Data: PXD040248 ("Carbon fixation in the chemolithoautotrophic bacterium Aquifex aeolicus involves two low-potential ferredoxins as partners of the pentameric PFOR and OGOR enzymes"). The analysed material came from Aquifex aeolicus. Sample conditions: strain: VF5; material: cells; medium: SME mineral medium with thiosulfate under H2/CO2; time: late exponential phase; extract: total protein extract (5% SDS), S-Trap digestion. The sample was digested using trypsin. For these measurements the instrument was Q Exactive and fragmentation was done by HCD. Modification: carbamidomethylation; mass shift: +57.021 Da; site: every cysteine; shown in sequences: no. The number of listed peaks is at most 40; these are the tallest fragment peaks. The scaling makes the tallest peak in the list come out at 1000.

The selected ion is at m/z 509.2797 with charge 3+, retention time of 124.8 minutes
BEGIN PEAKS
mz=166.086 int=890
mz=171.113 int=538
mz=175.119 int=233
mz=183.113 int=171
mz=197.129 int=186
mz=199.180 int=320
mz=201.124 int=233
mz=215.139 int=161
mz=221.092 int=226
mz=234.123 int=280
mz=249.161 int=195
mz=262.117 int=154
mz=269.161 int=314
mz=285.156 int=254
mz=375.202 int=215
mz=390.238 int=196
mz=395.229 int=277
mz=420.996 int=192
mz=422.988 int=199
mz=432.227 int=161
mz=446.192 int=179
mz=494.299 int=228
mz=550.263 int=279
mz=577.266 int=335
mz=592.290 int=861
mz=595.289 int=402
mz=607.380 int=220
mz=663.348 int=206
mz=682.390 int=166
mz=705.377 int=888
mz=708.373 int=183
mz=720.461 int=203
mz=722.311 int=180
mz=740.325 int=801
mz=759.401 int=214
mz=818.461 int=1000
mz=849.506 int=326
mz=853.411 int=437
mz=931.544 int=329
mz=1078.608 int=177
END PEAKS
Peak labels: 221.092 b2 | 285.156 internal-GLN | 375.202 internal-LNF | 390.238 y3 | 432.227 internal-GLNF | 577.266 b5-H2O | 592.290 y5 | 595.289 b5 | 705.377 y6 | 708.373 b6 | 818.461 y7 | 931.544 y8 | 1078.608 y9
Best hit: YGLNFILLSDKDK
Estimated confidence: almost certain, 99%
Also possible: none
Elemental formula: C71H112N16O21
Monoisotopic mass: 1524.8188 Da
Mass error: -1.0 ppm
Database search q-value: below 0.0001
Neutral mass: 1524.817 Da